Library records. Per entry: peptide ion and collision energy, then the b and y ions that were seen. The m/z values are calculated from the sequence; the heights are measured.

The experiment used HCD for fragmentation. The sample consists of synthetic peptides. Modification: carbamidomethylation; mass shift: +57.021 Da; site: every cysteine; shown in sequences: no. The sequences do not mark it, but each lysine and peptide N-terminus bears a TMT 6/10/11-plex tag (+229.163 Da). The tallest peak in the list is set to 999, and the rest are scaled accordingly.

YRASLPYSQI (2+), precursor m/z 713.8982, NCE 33
132.102 40 y(1)
260.160 110 y(2)
347.193 90 y(3)
393.234 30 b(1)
410.748 90 b(5) 2+
459.274 280 b(6) 2+
540.806 380 b(7) 2+
549.335 40 b(2)
584.322 470 b(8) 2+
607.309 250 y(5)
620.372 20 b(3)
648.351 999 b(9) 2+
707.404 60 b(4)
720.393 20 y(6)
820.488 350 b(5)
917.541 20 b(6)
1034.563 30 y(9)
1080.604 190 b(7)
1167.636 190 b(8)
1295.695 40 b(9)

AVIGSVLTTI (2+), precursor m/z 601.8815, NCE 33
132.102 80 y(1)
233.150 410 y(2)
400.276 110 b(2)
513.360 130 b(3)
570.381 100 b(4)
657.413 519 b(5)
756.482 999 b(6)
869.566 719 b(7)
970.613 190 b(8)

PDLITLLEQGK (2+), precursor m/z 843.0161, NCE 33
376.276 180 y(1)
433.297 320 y(2)
442.250 999 b(2)
555.334 390 b(3)
561.356 310 y(3)
668.418 340 b(4)
690.398 220 y(4)
769.466 190 b(5)
803.482 220 y(5)
882.550 180 b(6)
916.567 110 y(6)
995.634 120 b(7)
1017.614 240 y(7)
1124.676 100 b(8)
1130.698 100 y(8)
1243.782 150 y(9)
1252.735 50 b(9)
1309.756 10 b(10)
1358.809 20 y(10)

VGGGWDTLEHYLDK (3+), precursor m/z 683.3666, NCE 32
329.239 90 b(1)
376.276 440 y(1)
386.260 20 b(2)
443.282 20 b(3)
452.758 579 y(5) 2+
491.303 490 y(2)
500.303 50 b(4)
517.279 110 y(6) 2+
573.821 40 y(7) 2+
604.387 999 y(3)
624.345 240 y(8) 2+
641.325 849 b(10) 2+
681.859 20 y(9) 2+
686.382 70 b(5)
722.857 390 b(11) 2+
767.450 949 y(4)
779.399 110 b(12) 2+
801.409 450 b(6)
803.409 30 y(11) 2+
831.920 10 y(12) 2+
836.912 120 b(13) 2+
860.431 100 y(13) 2+
902.457 330 b(7)
904.509 310 y(5)
1015.541 230 b(8)
1033.552 120 y(6)
1144.584 719 b(9)
1247.683 10 y(8)
1281.642 20 b(10)